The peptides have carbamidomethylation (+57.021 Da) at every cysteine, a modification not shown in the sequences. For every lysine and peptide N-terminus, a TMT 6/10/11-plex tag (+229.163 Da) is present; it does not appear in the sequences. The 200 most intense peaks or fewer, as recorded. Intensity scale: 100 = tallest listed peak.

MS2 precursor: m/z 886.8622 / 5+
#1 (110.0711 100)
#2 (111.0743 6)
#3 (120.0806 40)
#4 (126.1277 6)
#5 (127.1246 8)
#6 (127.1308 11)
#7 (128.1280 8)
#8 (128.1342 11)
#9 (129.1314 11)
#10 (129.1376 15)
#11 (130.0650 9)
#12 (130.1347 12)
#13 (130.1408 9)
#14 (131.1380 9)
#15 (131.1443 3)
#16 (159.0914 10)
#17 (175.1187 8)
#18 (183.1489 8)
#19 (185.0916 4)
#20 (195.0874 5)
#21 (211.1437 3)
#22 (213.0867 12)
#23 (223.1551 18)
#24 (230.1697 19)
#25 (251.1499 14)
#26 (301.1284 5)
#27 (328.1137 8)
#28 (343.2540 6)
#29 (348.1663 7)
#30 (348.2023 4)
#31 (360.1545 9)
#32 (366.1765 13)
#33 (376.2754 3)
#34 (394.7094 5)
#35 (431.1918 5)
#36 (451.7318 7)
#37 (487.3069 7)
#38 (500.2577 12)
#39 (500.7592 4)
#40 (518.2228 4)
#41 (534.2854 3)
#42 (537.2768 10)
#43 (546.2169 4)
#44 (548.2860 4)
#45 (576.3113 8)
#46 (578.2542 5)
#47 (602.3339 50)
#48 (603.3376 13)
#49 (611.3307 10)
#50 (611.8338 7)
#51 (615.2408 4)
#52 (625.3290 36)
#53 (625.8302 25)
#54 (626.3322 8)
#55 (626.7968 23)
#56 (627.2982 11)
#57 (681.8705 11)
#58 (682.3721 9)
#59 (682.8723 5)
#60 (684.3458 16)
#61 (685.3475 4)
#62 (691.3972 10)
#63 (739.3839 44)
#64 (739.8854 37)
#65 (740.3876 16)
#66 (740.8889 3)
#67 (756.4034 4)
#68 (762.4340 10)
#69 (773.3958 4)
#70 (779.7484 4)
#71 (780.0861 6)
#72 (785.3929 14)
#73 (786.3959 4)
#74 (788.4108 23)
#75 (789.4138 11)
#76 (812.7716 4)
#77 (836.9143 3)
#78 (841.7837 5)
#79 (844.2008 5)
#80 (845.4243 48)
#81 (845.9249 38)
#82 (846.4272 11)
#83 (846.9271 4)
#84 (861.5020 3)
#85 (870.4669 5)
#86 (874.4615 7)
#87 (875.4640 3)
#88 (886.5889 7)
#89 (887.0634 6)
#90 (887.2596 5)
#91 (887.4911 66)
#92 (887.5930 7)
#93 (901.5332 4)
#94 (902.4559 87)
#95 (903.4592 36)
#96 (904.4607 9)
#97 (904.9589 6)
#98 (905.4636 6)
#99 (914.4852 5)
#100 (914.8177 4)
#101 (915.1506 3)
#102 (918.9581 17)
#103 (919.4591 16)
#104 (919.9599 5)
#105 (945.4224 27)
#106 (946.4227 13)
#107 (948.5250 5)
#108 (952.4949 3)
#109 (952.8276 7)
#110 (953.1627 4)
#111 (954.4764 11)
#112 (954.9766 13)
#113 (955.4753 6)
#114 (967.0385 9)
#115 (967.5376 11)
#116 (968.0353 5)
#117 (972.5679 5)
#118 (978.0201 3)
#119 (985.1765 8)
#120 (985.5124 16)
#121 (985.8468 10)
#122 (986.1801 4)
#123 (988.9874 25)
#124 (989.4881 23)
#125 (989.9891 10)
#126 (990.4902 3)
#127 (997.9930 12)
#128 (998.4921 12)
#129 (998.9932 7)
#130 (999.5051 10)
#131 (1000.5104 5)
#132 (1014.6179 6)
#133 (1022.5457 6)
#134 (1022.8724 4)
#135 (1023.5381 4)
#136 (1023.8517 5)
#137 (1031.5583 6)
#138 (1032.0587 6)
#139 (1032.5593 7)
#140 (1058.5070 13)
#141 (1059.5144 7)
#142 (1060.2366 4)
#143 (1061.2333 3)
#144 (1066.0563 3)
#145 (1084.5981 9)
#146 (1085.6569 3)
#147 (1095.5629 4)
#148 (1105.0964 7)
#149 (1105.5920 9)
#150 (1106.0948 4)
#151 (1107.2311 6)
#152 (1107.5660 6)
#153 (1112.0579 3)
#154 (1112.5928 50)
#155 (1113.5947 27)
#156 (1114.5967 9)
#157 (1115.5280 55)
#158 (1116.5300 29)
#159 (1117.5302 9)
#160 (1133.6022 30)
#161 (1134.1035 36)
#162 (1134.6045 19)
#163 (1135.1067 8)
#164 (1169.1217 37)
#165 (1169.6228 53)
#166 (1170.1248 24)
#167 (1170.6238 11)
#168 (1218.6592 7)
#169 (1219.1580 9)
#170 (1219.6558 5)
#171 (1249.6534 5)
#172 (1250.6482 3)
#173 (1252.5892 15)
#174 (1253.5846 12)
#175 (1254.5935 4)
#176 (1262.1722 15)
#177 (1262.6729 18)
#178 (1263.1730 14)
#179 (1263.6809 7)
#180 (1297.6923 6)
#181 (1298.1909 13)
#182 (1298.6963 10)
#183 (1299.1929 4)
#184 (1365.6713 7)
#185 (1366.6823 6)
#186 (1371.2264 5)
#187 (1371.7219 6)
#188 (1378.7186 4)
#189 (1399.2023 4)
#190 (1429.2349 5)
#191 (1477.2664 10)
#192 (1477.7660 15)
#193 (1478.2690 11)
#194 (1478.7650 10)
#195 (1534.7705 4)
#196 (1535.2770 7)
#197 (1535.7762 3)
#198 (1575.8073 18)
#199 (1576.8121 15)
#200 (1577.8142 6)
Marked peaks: 110.0711 = immonium H, 902.4559 = b6, 1115.5280 = y10, 1169.6228 = y19++ 13C, 1112.5928 = b8, 602.3339 = b4, 845.4243 = b13++, 739.3839 = b11++, 120.0806 = immonium F, 845.9249 = b13++ 13C, 1169.1217 = y19++, 739.8854 = b11++ 13C, 625.3290 = b9++, 1134.1035 = y18++ 13C, 903.4592 = b6 13C, 1133.6022 = y18++, 1116.5300 = y10 13C, 1113.5947 = b8 13C, 945.4224 = y8, 988.9874 = b16-H2O++, 625.8302 = b9++ 13C, 1170.1248 = y19++ 13C2, 626.7968 = y11++, 989.4881 = b16-H2O++ 13C, 788.4108 = b5, 230.1697 = intact tag, 1134.6045 = y18++ 13C2, 1262.6729 = y21++ 13C, 223.1551 = LH-CO internal, 1575.8073 = y14, 918.9581 = b14++, 985.5124 = y25+++ 13C, 919.4591 = b14++ 13C, 740.3876 = b11++ 13C2, 684.3458 = y6, 129.1376 = reporter, 1576.8121 = y14 13C, 1252.5892 = y11, 1477.7660 = y25++ 13C, 1262.1722 = y21++, 785.3929 = y7, 251.1499 = LH internal, 1263.1730 = y21++ 13C2, 603.3376 = b4 13C, 1298.1909 = y22++ 13C, 366.1765 = HID internal, 946.4227 = y8 13C, 954.9766 = b15++ 13C, 1058.5070 = y9, 213.0867 = DP internal, 1253.5846 = y11 13C, 997.9930 = b16++, 130.1347 = reporter, 998.4921 = b16++ 13C, 967.5376 = y15++ 13C, 681.8705 = b10++, 127.1308 = reporter, 1170.6238 = y19++ 13C3, 846.4272 = b13++ 13C2, 627.2982 = y11++ 13C, 129.1314 = reporter, 128.1342 = reporter, 1478.2690 = y25++ 13C2, 789.4138 = b5 13C, 954.4764 = b15++, 159.0914 = immonium W, 1478.7650 = y25++ 13C3, 989.9891 = b16-H2O++ 13C2, 1298.6963 = y22++ 13C2, 691.3972 = GFEK internal, 985.8468 = y25+++ 13C2, 1477.2664 = y25++, 537.2768 = y5, 1084.5981 = a8, 131.1380 = reporter, 1114.5967 = b8 13C2, 967.0385 = y15++, 904.4607 = b6 13C2, 682.3721 = b10++ 13C, 1219.1580 = y20++ 13C, 1117.5302 = y10 13C2, 360.1545 = PDF internal, 130.1408 = reporter, 1105.5920 = y17++ 13C, 128.1280 = reporter, 626.3322 = b9++ 13C2, 175.1187 = y1, 183.1489 = PL-CO internal, 1135.1067 = y18++ 13C3, 576.3113 = PLHID internal, 985.1765 = y25+++, 328.1137 = DPD internal, 127.1246 = reporter, 487.3069 = b3, 874.4615 = a6, 952.8276 = y24+++, 1365.6713 = y12, 1218.6592 = y20++, 998.9932 = b16++ 13C2, 1535.2770 = y26++ 13C, 1105.0964 = y17++, 1263.6809 = y21++ 13C3, 1032.5593 = y16++ 13C2, 1059.5144 = y9 13C, 1031.5583 = y16++, 1577.8142 = y14 13C2, 955.4753 = b15++ 13C2, 111.0743 = immonium H 13C, 905.4636 = b6 13C3, 1297.6923 = y22++, 1371.7219 = y23++ 13C, 1022.5457 = b24+++, 1366.6823 = y12 13C, 780.0861 = y19+++ 13C, 126.1277 = reporter, 343.2540 = b1, 1032.0587 = y16++ 13C, 195.0874 = HG internal, 1219.6558 = y20++ 13C2, 301.1284 = WN internal, 968.0353 = y15++ 13C2, 1249.6534 = b9, 1371.2264 = y23++, 431.1918 = PDFA internal, 841.7837 = y21+++, 682.8723 = b10++ 13C2, 919.9599 = b14++ 13C2, 914.4852 = y23+++, 518.2228 = PDFAS internal, 685.3475 = y6 13C, 779.7484 = y19+++, 953.1627 = y24+++ 13C, 846.9271 = b13++ 13C3, 348.2023 = PLH internal, 986.1801 = y25+++ 13C3, 786.3959 = y7 13C, 1106.0948 = y17++ 13C2, 812.7716 = y20+++, 1060.2366 = b25+++, 914.8177 = y23+++ 13C, 1254.5935 = y11 13C2, 1095.5629 = b8-NH3, 1299.1929 = y22++ 13C3, 185.0916 = DP-CO internal, 1022.8724 = b24+++ 13C, 1534.7705 = y26++, 836.9143 = b13-NH3++, 740.8889 = b11++ 13C3, 131.1443 = reporter, 211.1437 = PL internal, 1250.6482 = b9 13C, 875.4640 = a6 13C, 952.4949 = b22+++, 990.4902 = b16-H2O++ 13C3, 1535.7762 = y26++ 13C2, 915.1506 = y23+++ 13C2
Proposed sequence: LSGDWNPLHIDPDFASVAGFEKPILHGLCTFGFSAR
Confidence in the match: confident
Chemical formula: C199[13C]8H307N49[15N]2O55S; Precursor mass error: +0.5 ppm; Intensity explained: 88%; Backbone bonds with an ion: 29 of 35; Taxon: Mus musculus; Measured neutral mass: 4429.275 Da; Order not fixed by the main ion series: S2-G3, P7-L8, P23-I24, G32-A35

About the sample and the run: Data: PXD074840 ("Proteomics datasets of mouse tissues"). The sample derives from Mus musculus. Sample details: strain: C57BL/6N; sex: male and female mixed in TMT set. Peptides were generated by digestion with trypsin. Mass spectrometer Orbitrap Exploris 240, fragmentation HCD.